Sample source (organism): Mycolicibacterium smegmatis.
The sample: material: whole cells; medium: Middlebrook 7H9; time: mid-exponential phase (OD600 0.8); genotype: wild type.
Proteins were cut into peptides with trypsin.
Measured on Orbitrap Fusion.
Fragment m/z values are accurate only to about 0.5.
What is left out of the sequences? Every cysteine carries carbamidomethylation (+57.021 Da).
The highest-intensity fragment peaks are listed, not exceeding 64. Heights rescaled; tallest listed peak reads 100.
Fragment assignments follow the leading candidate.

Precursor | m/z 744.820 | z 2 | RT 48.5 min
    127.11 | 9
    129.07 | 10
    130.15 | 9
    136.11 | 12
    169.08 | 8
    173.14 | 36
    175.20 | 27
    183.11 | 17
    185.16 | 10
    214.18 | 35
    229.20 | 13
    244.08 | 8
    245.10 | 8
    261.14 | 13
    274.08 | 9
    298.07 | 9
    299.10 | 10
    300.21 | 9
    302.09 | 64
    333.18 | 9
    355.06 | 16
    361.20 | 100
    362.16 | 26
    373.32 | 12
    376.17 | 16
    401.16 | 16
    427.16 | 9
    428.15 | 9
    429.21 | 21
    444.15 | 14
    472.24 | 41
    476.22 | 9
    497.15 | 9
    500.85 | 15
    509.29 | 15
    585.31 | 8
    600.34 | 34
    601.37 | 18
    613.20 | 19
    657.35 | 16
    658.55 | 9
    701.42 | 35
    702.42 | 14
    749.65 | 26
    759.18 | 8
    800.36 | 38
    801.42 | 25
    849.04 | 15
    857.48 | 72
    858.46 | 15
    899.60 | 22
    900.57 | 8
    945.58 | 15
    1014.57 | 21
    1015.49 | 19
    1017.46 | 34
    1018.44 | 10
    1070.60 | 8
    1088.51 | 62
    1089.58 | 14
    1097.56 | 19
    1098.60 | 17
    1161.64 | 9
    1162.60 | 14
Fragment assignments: b2 173.14; y1 175.20; a3 274.08; b3 302.09; y2 361.20; y2 M+1 362.16; b4 401.16; y6^2+ 429.21; a5 444.15; b5 472.24; y3 476.22; y7^2+ 509.29; y4 613.20; y6 857.48; y6 M+1 858.46; y7 1017.46; y7 M+1 1018.44; y8-18 1070.60; y8 1088.51; y8 M+1 1089.58
Leading candidate: GDEVACPFHDWR
Confidence: almost certain, 99%
Calculated mass: 1487.6252 Da
Matched intensity: 48%
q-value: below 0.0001
Protein: 3-ketosteroid-9-alpha-monooxygenase, oxygenase component (kshA, A0R4R3)
Protein positions: 79-90
Species: Mycolicibacterium smegmatis